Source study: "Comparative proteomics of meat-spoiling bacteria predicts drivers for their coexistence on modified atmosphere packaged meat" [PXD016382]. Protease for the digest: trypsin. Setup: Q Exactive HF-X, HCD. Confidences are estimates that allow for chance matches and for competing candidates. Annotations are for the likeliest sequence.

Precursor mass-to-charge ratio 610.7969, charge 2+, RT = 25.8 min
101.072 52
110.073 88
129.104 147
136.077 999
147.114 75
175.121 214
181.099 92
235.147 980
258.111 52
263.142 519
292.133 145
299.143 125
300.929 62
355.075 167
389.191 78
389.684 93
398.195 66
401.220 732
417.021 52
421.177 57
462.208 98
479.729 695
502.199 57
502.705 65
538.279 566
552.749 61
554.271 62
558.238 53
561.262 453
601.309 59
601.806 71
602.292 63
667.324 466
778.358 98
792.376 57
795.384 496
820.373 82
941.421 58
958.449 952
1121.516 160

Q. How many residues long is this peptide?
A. Its length is 9 residues.

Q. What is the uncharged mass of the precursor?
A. Result 1219.579 Da; calc: (m/z − 1.00728) × 2.

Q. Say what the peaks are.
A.
mz,ion
175.121,y1
401.220,y3
538.279,y4
667.324,y5
795.384,y6
398.195,y6^2
958.449,y7
479.729,y7^2
1121.516,y8
561.262,y8^2
263.142,b2
554.271,b4
820.373,b6
778.358,y6-NH3
389.191,y6-H2O^2
389.684,y6-NH3^2
941.421,y7-NH3
552.749,y8-NH3^2
235.147,a2
792.376,a6
258.111,internal QE
292.133,internal YQ
421.177,internal YQE
558.238,internal YQEH
101.072,Q immonium
110.073,H immonium
136.077,Y immonium

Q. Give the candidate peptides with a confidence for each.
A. VYYQEHPER - 99%